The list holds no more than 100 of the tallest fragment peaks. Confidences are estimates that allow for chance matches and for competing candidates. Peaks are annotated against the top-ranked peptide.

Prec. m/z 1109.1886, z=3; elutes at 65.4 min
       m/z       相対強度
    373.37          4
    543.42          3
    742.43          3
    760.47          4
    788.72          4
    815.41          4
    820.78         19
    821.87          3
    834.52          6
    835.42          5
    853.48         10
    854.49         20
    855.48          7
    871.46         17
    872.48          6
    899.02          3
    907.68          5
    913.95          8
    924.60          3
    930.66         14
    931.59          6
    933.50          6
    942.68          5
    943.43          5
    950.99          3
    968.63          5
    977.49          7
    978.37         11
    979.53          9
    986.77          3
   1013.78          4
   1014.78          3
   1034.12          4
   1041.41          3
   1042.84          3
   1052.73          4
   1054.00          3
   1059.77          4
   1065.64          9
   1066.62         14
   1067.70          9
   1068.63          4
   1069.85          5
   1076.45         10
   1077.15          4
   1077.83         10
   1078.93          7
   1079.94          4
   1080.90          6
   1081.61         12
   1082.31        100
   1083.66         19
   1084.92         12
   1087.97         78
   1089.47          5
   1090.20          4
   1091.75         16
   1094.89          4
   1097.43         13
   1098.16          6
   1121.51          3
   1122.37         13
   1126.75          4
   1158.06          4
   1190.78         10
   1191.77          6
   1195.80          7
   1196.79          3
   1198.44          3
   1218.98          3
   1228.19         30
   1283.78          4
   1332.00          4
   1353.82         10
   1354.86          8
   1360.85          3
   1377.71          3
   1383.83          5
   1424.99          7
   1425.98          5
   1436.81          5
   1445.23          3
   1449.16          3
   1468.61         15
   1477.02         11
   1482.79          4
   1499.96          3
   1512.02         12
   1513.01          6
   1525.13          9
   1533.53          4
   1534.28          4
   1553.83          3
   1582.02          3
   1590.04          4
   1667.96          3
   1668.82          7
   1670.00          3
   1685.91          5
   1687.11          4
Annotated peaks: no ion series assigned
Assignment: unidentified

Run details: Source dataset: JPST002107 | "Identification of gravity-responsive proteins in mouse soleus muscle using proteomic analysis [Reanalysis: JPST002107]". The sample material stems from Mus musculus. The proteins had been digested by trypsin. The peptide ions were fragmented by CID; the mass spectrometer was LTQ Orbitrap Elite. Expect fragment mass errors of up to 0.5 m/z.